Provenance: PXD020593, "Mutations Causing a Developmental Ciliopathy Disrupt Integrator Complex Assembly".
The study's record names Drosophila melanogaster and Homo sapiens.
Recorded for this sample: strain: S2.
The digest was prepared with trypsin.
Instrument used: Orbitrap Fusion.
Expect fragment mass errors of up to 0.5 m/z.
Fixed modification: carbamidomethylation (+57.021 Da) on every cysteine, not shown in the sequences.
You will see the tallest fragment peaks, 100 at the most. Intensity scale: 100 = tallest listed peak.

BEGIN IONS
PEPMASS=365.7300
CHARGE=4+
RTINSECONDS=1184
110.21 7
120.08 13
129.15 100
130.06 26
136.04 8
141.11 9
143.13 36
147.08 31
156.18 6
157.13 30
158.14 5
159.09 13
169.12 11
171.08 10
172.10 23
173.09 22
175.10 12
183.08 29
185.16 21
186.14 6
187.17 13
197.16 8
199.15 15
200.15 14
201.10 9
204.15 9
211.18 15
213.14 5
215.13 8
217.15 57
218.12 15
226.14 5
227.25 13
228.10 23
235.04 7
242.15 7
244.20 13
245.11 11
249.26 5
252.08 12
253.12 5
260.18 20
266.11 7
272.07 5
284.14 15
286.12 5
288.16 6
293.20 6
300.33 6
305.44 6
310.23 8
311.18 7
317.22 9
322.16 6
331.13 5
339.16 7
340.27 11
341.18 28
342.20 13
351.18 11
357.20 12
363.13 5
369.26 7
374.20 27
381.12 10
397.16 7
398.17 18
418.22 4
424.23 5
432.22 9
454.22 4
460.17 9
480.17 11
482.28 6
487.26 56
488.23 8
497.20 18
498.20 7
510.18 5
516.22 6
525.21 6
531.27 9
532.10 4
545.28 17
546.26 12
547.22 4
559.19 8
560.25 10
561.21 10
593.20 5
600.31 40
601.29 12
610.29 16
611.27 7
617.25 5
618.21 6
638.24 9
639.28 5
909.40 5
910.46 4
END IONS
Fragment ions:
* 129.15 = y1-18
* 147.08 = y1
* 341.18 = b3
* 185.16 = a2
* 398.17 = y3
* 497.20 = y4
* 610.29 = y5
* 284.14 = y2
* 480.17 = y4-17
* 560.25 = y10^2
* 381.12 = y3-17
* 171.08 = b3^2
* 611.27 = y5 isotope
* 498.20 = y4 isotope
* 266.11 = y2-18
* 369.26 = b7^2
* 482.28 = b9^2
* 213.14 = b2
* 909.40 = y8
Ranking: {"VIKPLEGLLVNHK": "99%"}
Error: -0.9 ppm | Intensity explained: 26% | Backbone bonds with an ion: 9 of 12 | Order taken from the database: V1-I2, P4-L5, E6-G7